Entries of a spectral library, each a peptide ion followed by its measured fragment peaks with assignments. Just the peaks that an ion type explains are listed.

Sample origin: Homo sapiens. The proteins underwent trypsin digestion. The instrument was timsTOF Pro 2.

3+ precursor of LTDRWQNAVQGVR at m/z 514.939
#1 {331.205, 1704} (y3)
#2 {442.249, 5464} (y4-NH3)
#3 {459.268, 5013} (y4)
#4 {520.765, 1081} (y9-NH3²⁺)
#5 {558.342, 4223} (y5)
#6 {629.380, 1185} (y6)
#7 {743.417, 1736} (y7)
#8 {800.401, 4716} (b6)
#9 {914.461, 1023} (b7)
#10 {985.490, 2276} (b8)
#11 {1328.702, 6074} (y11)
#12 {1412.703, 2719} (y12-NH3)
#13 {1429.745, 10000} (y12)
Conf.: 0.99